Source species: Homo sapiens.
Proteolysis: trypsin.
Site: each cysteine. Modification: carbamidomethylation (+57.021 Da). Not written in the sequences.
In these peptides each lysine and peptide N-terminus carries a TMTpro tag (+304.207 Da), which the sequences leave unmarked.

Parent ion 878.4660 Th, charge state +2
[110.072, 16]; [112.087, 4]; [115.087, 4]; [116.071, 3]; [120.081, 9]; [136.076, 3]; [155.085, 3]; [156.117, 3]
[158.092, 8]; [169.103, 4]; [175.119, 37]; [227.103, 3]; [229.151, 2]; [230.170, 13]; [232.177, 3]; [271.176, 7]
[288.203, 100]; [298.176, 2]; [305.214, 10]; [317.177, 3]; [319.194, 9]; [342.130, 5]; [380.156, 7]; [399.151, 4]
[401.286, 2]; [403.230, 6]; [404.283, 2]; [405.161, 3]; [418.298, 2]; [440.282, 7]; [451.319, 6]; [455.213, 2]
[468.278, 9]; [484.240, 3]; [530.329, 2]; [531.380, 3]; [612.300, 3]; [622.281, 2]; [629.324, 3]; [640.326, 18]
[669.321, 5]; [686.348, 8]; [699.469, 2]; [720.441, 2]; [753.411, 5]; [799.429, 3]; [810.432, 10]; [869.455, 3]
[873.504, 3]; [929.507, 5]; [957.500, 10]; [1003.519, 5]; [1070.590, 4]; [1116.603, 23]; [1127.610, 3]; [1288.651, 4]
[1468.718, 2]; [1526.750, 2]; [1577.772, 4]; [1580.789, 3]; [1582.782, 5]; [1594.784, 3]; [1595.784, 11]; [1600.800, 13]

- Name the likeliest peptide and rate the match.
  YGDLGFLGPEDLR
Est. probability: 0.99

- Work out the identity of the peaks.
  y1 +R = 175.12; y2 +L = 288.20; y3 +D = 403.23; y5 +PE = 629.32; y6 +G = 686.35; y7 +L = 799.43; y9 +GF = 1003.52; y10 +L = 1116.60; y12 +GD = 1288.65; b1 +Y = 468.28; b3 +GD = 640.33; b4 +L = 753.41; b5 +G = 810.43; b6 +F = 957.50; b7 +L = 1070.59; b8 +G = 1127.61; b11 +PED = 1468.72; y1-NH3 = 158.09; y2-NH3 = 271.18; y5-NH3 = 612.30; y6-NH3 = 669.32; a1 = 440.28; a6 = 929.51; precursor-H2O²⁺ = 869.46; PE internal = 227.10; PED internal = 342.13; GPED internal = 399.15; PEDL internal = 455.21; immonium R-NH3 = 112.09; immonium F = 120.08; immonium Y = 136.08; cleaved tag = 305.21

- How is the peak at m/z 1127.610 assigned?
  m/z 1127.610 corresponds to b8, i.e. the first 8 residues (YGDLGFLG), charge 1+.

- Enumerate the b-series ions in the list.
  b1, b3, b4, b5, b6, b7, b8 and b11.

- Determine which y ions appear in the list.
  y1, y2, y3, y5, y6, y7, y9, y10 and y12.